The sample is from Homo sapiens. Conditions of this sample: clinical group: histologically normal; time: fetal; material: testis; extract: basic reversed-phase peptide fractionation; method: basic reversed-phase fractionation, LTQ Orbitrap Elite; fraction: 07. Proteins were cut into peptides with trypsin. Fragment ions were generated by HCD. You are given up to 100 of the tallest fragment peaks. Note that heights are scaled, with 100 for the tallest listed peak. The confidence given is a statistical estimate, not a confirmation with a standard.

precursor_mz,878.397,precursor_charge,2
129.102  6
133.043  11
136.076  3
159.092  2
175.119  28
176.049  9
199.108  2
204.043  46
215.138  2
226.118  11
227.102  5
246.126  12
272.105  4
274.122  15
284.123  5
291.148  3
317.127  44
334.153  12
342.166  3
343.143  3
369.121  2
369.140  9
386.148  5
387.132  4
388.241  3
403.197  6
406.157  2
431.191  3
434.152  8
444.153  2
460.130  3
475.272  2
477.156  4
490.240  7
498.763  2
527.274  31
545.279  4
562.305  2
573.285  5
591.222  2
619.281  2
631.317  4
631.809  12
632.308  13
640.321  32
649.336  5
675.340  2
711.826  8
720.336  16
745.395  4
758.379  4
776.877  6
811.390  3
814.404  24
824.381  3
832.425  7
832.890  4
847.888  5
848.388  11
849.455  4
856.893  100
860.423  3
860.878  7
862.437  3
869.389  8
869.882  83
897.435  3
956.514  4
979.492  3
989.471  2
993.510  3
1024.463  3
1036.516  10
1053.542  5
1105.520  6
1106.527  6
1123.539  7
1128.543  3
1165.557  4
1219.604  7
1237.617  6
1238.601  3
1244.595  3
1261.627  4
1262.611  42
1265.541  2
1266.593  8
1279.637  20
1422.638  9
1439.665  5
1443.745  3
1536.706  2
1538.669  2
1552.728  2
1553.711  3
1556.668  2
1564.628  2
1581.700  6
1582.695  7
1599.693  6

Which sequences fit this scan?
[+43.0058]-C[+57.0215]LC[+57.0215]PEGFSLSSSGRR - confident, 99%

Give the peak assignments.
immonium C(cam) = 133.043 | y1 = 175.119 | a1 = 176.049 | PE-CO internal = 199.108 | b1 = 204.043 | PE internal = 227.102 | LC[+57.0215]-CO internal = 246.126 | LC[+57.0215] internal = 274.122 | PEG internal = 284.123 | b2 = 317.127 | C[+57.0215]PE-H2O internal = 369.121 | C[+57.0215]PE internal = 387.132 | y3 = 388.241 | PEGF internal = 431.191 | C[+57.0215]PEG internal = 444.153 | y4 = 475.272 | b3 = 477.156 | y9²⁺ = 498.763 | y10²⁺ = 527.274 | y5-NH3 = 545.279 | y5 = 562.305 | y12-NH3²⁺ = 631.809 | y6-NH3 = 632.308 | y12²⁺ = 640.321 | y6 = 649.336 | y13-NH3²⁺ = 711.826 | y13²⁺ = 720.336 | y7-NH3 = 745.395 | y14²⁺ = 776.877 | y8-NH3 = 832.425 | y8 = 849.455 | precursor-H2O²⁺ = 869.389 | precursor-NH3²⁺ = 869.882 | y9-NH3 = 979.492 | y10-NH3 = 1036.516 | y10 = 1053.542 | y11-NH3 = 1165.557 | y12-H2O = 1261.627 | y12-NH3 = 1262.611 | y12 = 1279.637 | y13-NH3 = 1422.638 | y13 = 1439.665

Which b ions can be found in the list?
b1, b2 and b3.

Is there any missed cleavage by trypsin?
1 in total, after R14.

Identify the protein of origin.
Fibrillin-1 (FBN1, P35555), residues 2038 to 2052.